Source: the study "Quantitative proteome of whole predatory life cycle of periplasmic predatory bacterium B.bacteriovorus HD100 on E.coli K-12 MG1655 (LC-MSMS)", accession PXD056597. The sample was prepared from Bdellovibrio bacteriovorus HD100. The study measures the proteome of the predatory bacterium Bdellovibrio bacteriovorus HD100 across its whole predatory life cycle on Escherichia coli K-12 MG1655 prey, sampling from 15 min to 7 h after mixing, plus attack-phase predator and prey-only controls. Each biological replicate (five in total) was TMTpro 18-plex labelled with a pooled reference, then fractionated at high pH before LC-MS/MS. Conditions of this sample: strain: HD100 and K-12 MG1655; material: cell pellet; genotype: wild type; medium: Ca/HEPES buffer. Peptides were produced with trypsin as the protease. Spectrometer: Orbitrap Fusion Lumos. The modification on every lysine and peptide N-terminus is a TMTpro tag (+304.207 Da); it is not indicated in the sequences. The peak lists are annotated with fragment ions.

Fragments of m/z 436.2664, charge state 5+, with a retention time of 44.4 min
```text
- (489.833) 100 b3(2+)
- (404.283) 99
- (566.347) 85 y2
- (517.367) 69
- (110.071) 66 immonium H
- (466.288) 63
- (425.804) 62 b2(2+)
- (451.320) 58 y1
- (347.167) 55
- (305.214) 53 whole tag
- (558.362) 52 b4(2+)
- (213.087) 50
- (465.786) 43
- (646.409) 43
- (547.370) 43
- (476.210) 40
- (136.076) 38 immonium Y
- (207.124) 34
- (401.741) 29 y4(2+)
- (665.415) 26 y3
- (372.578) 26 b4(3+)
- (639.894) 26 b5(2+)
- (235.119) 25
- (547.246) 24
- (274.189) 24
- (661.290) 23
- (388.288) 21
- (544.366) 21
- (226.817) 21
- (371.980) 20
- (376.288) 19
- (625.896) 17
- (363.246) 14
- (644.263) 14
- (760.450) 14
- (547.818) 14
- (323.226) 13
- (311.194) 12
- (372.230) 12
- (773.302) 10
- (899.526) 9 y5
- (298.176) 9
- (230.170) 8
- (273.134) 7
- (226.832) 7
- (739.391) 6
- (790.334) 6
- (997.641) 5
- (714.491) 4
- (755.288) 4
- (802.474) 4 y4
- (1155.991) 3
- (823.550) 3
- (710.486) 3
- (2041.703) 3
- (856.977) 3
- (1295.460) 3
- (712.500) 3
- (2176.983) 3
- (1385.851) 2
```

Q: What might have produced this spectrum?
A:
1) IKQHYPHVDK - 99%

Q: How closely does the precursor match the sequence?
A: Taking 436.2660 as the calculated m/z, the error equals +0.8 ppm.

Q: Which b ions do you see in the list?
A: b2, b3, b4 and b5.

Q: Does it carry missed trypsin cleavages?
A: Count: 1. Location: after K2.

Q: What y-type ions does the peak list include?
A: y1, y2, y3, y4 and y5.